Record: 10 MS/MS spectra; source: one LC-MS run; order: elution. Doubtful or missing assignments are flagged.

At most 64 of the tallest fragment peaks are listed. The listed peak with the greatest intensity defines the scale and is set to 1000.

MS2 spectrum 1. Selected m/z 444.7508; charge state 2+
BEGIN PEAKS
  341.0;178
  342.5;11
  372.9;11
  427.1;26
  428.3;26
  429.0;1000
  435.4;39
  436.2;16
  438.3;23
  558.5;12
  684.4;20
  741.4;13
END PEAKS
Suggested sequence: FGGPAAIAGK (60%)
Fragment matches: y(8) 684.4, b(4)-H2O 341.0

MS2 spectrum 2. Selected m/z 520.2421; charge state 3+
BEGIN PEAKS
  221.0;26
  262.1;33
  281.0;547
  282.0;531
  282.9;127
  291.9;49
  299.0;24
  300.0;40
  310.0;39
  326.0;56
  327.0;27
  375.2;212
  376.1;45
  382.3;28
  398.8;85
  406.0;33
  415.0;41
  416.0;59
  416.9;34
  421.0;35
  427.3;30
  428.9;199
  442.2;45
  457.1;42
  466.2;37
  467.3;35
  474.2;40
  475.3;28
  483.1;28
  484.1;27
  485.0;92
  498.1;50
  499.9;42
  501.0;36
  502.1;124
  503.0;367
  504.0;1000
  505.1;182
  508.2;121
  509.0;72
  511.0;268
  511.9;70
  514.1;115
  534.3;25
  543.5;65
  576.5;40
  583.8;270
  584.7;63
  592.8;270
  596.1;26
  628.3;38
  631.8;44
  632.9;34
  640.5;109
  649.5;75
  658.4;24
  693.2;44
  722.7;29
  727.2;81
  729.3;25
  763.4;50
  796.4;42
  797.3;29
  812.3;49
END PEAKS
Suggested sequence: DHPYDPASDSVLSR (99%)
PTMs: none | Error: -0.9 ppm | Intensity explained: 27%
Fragment matches: y(2) 262.1, y(3) 375.2, y(4) 474.2, y(5)(2+) 281.0, y(7) 763.4, b(5) 628.3, b(7) 796.4, b(7)(2+) 398.8, b(11)(2+) 592.8, b(11)-H2O(2+) 583.8, b(12)-H2O(2+) 640.5, y(3) iso1 376.1

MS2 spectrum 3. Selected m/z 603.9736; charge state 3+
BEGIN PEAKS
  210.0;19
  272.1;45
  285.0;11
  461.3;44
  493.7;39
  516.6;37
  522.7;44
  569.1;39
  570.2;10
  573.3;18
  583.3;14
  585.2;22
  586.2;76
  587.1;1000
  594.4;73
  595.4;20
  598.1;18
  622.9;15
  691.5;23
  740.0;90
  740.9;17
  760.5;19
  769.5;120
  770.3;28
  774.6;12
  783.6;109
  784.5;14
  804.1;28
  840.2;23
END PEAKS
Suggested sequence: MLSPHVLGVDHYNTAR (99%)
PTMs: none | Error: -0.1 ppm | Intensity explained: 16%
Fragment matches: y(4) 461.3, y(12)(2+) 691.5, y(13)(2+) 740.0, y(13)(3+) 493.7, y(14)(2+) 783.6, y(15)(2+) 840.2

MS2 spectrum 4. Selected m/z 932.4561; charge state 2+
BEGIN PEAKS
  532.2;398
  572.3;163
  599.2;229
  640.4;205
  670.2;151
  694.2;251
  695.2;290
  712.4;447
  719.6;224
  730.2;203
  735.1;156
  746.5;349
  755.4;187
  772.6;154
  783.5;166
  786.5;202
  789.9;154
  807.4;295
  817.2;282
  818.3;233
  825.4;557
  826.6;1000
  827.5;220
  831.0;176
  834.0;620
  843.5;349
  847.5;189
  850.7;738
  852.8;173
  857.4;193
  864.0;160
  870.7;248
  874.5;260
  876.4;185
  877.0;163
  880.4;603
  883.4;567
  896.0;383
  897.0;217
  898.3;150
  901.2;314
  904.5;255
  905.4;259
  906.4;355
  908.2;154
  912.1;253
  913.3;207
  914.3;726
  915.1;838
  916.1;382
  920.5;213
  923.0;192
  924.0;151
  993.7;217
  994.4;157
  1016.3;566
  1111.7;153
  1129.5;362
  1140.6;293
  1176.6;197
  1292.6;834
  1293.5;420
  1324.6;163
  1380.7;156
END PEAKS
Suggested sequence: MVNNIYLNFDALHGDK (90%)
PTMs: none | Error: -0.5 ppm | Intensity explained: 15%
Fragment matches: y(6) 640.4, y(7) 755.4, y(9) 1016.3, y(10) 1129.5, y(11) 1292.6, b(5) 572.3, b(6) 735.1, y(11) iso1 1293.5

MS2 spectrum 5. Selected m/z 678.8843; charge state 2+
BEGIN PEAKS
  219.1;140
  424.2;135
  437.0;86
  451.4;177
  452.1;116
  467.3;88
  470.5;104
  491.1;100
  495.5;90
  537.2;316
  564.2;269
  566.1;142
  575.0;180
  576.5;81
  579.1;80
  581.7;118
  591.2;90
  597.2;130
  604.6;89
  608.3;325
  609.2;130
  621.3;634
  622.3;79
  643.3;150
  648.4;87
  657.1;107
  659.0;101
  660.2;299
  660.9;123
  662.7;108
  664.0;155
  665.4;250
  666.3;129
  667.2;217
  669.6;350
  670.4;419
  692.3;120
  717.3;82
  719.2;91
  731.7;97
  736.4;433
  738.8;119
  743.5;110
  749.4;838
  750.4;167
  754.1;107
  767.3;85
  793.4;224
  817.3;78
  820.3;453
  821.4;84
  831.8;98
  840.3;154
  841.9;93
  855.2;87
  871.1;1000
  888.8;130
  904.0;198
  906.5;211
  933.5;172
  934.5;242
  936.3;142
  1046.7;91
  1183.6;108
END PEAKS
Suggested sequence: NPVIIAGAGLFER (99%)
PTMs: none | Error: -1.5 ppm | Intensity explained: 47%
Fragment matches: y(4) 564.2, y(5) 621.3, y(6) 692.3, y(7) 749.4, y(8) 820.3, y(9) 933.5, y(9)(2+) 467.3, b(4) 424.2, b(5) 537.2, b(6) 608.3, b(7) 665.4, b(8) 736.4, b(9) 793.4, b(10) 906.5, b(6)-NH3 591.2, b(7)-NH3 648.4, p-H2O(2+) 670.4, b(6) iso1 609.2, y(5) iso1 622.3, b(7) iso1 666.3, y(7) iso1 750.4, y(8) iso1 821.4

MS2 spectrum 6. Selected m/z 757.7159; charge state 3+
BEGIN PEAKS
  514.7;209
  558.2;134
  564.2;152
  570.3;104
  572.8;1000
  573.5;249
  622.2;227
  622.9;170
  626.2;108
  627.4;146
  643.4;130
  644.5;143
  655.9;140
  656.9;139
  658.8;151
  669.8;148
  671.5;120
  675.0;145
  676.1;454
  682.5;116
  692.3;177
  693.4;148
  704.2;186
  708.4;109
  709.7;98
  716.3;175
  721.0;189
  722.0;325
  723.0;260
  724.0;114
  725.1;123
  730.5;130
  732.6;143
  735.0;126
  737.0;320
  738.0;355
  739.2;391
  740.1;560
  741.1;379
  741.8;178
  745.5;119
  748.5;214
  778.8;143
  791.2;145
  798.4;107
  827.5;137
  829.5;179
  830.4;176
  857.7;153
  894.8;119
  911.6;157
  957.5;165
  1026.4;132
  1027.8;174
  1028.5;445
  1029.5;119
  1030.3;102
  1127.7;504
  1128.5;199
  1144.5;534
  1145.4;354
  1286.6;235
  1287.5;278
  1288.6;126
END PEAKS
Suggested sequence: DTLDLSALGAAVPNAAELSAEDK (90%)
PTMs: none | Error: -0.8 ppm | Intensity explained: 35%
Fragment matches: y(7) 791.2, y(11) 1144.5, y(11)(2+) 572.8, y(15)(2+) 722.0, y(16)(2+) 778.8, y(18)(2+) 857.7, b(5) 558.2, b(7) 716.3, b(8) 829.5, b(10) 957.5, b(12) 1127.7, b(14)(2+) 669.8, b(6)-H2O 627.4, b(11) or y(21)(2+) 1028.5, b(12) iso1 1128.5, y(11) iso1 1145.4

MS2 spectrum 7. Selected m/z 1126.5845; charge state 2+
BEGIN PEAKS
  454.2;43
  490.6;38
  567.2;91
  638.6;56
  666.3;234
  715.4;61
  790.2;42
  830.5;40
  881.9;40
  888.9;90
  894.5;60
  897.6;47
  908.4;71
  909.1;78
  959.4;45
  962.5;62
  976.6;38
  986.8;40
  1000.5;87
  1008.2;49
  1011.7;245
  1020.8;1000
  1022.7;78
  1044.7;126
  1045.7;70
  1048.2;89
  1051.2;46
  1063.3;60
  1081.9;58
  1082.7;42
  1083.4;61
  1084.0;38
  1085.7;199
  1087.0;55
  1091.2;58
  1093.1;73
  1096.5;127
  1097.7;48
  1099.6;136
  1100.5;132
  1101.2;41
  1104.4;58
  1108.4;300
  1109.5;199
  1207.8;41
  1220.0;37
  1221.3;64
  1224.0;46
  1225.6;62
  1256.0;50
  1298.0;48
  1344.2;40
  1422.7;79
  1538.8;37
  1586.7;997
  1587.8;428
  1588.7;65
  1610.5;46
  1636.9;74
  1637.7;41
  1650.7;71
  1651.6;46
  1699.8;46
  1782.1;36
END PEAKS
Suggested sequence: IVPATAIPDGWMGLDVGPDSIK (90%)
PTMs: none | Error: -0.6 ppm | Intensity explained: 48%
Fragment matches: y(7) 715.4, y(8) 830.5, y(10) 1000.5, y(15) 1586.7, y(16) 1699.8, y(20)(2+) 1020.8, b(7) 666.3, b(14) 1422.7, b(16) 1636.9, y(20)-H2O(2+) 1011.7, a(5) 454.2, y(15) iso1 1587.8, b(16) iso1 1637.7

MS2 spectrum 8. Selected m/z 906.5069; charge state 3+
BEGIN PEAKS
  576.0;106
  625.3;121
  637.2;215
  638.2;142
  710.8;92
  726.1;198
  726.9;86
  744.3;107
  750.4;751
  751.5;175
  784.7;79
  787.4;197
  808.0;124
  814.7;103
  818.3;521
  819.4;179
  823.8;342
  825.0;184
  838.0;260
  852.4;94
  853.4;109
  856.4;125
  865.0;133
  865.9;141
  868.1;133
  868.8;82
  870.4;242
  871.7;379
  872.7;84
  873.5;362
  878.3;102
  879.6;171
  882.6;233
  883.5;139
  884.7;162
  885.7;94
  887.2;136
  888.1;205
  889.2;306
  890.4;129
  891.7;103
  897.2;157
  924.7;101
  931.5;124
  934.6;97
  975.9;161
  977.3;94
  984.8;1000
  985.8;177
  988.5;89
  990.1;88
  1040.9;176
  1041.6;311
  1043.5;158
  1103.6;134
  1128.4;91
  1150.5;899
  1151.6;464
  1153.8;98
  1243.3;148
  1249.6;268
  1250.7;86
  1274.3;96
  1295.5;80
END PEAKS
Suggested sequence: AVPQAAVLPPVPGATVVPFTAMQAAVSK (90%)
PTMs: none | Error: +0.1 ppm | Intensity explained: 40%
Fragment matches: y(11) 1150.5, y(11)(2+) 576.0, y(12) 1249.6, y(17)(2+) 838.0, y(20)(2+) 984.8, y(21)(2+) 1040.9, y(26)(2+) 1274.3, b(7) 637.2, b(8) 750.4, b(11) 1043.5, b(17)(2+) 784.7, b(18)-H2O(2+) 823.8, b(8) iso1 751.5, y(11) iso1 1151.6, y(12) iso1 1250.7

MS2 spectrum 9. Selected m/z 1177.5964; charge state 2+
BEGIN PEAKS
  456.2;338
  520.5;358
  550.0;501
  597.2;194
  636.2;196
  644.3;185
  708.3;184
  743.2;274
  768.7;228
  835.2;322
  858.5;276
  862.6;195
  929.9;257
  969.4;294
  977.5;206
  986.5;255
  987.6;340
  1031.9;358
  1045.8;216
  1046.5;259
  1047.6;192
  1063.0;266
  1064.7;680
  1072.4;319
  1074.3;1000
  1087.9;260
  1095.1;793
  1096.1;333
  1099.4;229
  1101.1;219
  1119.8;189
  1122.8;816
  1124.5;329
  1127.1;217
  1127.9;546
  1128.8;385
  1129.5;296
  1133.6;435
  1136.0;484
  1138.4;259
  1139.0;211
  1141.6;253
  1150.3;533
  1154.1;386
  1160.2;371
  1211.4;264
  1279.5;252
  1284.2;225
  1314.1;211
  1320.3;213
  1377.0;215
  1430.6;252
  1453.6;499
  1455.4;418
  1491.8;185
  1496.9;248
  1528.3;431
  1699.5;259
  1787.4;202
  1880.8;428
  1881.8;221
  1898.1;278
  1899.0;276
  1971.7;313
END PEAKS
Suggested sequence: ALAEPVEALLDSASEDTWPAIR (90%)
PTMs: none | Error: -0.8 ppm | Intensity explained: 17%
Fragment matches: y(4) 456.2, y(6) 743.2, y(7) 858.5, y(8) 987.6, y(9) 1074.3, b(11) 1122.8, b(15) 1496.9, y(8)-H2O 969.4

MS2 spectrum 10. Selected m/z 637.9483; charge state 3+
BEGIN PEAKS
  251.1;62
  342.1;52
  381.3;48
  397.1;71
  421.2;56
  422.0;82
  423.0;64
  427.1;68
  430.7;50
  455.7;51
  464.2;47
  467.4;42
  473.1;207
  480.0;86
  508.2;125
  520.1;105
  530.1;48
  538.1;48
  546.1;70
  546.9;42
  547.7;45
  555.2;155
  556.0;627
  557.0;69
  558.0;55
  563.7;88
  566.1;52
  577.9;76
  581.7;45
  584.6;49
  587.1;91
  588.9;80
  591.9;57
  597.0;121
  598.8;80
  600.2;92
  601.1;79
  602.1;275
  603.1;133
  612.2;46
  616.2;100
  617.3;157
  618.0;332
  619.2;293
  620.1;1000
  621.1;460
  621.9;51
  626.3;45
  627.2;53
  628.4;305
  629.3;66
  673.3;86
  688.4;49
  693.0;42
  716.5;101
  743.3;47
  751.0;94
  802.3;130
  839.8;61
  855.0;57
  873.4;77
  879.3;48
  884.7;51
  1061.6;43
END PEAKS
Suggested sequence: SYVDQM[Oxidation]VAEAEEYFSK (90%)
PTMs: oxidation on M6 | Error: -0.7 ppm | Intensity explained: 30%
Fragment matches: y(3) 381.3, y(5) 673.3, y(6) 802.3, y(7) 873.4, y(10)(2+) 587.1, b(2) 251.1, b(8)(2+) 455.7, b(9)(2+) 520.1, b(10)(2+) 556.0, b(11)(2+) 620.1

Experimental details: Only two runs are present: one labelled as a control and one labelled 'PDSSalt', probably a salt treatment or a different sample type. Proteins were proteolysed with trypsin. MS/MS fragmentation: CID. Fragments were measured at unit resolution, so match them within 0.5 m/z.